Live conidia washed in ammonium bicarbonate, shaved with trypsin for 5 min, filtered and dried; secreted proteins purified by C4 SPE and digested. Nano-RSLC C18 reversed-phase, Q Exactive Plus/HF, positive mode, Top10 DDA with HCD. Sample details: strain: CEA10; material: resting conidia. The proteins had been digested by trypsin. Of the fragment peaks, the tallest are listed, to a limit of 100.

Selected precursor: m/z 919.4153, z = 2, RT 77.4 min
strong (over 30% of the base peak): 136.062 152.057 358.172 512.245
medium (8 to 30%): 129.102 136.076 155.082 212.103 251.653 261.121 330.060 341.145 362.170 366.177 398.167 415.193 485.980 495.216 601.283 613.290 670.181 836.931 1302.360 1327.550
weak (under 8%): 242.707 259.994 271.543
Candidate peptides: {"DEKVEYSNPYTPGPNQ": 0.90}
Mods: none
Theoretical neutral mass: 1836.8166 Da
Intensity explained: 60%
Cleavages seen: 6 of 15
Neutral mass: 1836.816 Da
Order not fixed by the main ion series: D1-E5, Y6-Y10, N15-Q16
What each peak is:
136.076: immonium Y
155.082: internal PG
212.103: internal NP
261.121: y2+
341.145: y3-NH3+
358.172: y3+
362.170: internal PYT
366.177: internal PGPN
398.167: y4-NH3+
415.193: y4+
495.216: y5-NH3+
512.245: y5+
601.283: b5+
613.290: y6+